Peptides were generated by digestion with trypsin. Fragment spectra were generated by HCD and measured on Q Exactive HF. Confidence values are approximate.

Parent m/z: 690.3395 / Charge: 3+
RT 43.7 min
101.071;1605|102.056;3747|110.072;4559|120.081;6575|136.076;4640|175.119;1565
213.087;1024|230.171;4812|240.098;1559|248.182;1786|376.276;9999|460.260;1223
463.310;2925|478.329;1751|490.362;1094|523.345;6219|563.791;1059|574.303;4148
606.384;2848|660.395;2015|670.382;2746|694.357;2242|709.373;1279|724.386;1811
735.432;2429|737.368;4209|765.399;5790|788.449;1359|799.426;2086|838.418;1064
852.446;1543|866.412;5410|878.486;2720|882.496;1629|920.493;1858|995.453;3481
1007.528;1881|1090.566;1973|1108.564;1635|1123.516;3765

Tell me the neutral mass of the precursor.
2067.997 Da, the result of (m/z minus 1.00728) times 3.

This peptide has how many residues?
A total of 12 residues.

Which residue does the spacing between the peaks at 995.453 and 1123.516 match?
A residue mass of 128.059, that of glutamine (Q), matches the observed gap of 128.063.

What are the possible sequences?
  [TMT6plex]-TENYEEQFEM[Oxidation]FK[TMT6plex]	0.99

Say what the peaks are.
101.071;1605 immonium Q|102.056;3747 immonium E|110.072;4559 unassigned|120.081;6575 immonium F|136.076;4640 immonium Y|175.119;1565 unassigned
213.087;1024 unassigned|230.171;4812 tag ion|240.098;1559 unassigned|248.182;1786 unassigned|376.276;9999 y(1)|460.260;1223 b(2)
463.310;2925 unassigned|478.329;1751 unassigned|490.362;1094 unassigned|523.345;6219 y(2)|563.791;1059 unassigned|574.303;4148 b(3)
606.384;2848 y(3)-CH4SO|660.395;2015 unassigned|670.382;2746 y(3)|694.357;2242 unassigned|709.373;1279 a(4)|724.386;1811 unassigned
735.432;2429 unassigned|737.368;4209 b(4)|765.399;5790 unassigned|788.449;1359 unassigned|799.426;2086 y(4)|838.418;1064 a(5)
852.446;1543 unassigned|866.412;5410 b(5)|878.486;2720 unassigned|882.496;1629 y(5)-CH4SO|920.493;1858 unassigned|995.453;3481 b(6)
1007.528;1881 unassigned|1090.566;1973 unassigned|1108.564;1635 unassigned|1123.516;3765 b(7)